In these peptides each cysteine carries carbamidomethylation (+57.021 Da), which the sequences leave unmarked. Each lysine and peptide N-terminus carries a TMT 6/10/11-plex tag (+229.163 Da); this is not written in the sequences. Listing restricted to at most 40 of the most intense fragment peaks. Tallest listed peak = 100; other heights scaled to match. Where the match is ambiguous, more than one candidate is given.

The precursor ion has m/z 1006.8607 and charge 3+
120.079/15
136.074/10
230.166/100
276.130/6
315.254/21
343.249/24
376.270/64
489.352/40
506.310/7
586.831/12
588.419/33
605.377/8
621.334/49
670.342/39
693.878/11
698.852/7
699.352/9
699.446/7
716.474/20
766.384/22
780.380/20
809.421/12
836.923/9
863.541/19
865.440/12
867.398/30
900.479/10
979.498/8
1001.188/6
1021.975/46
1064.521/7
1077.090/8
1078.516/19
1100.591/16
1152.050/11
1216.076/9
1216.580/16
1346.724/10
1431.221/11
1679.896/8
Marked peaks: imm F 120.079, imm Y 136.074, tag ion 230.166, internal-FQ 276.130, a1 315.254, b1 343.249, y1 376.270, y2 489.352, b2 506.310, y3 588.419, b3 621.334, b7²⁺ 670.342, b8²⁺ 698.852, b8²⁺ iso1 699.352, y4-NH3 699.446, y4 716.474, b9²⁺ 780.380, b10²⁺ 836.923, y5 863.541, b5 867.398, p-NH3³⁺ 1001.188, b14²⁺ 1021.975, b15²⁺ 1078.516, b16²⁺ 1152.050, b17²⁺ 1216.076, b17²⁺ iso1 1216.580, y10 1346.724, y13 1679.896
Leading candidate: IYDMDKDGYISN[Ammonia-loss]GELFQVLK, probability 70%

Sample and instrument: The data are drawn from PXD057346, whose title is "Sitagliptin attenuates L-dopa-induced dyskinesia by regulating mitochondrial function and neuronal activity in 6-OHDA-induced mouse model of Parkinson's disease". Sample: Mus musculus. Conditions of this sample: run type: fraction series; material: striatum; mixed conditions: vehicle + L-dopa and sitagliptin + L-dopa; fraction: fraction 05. Digestion was done with trypsin. Precursors were fragmented using HCD; instrument: Orbitrap Exploris 240.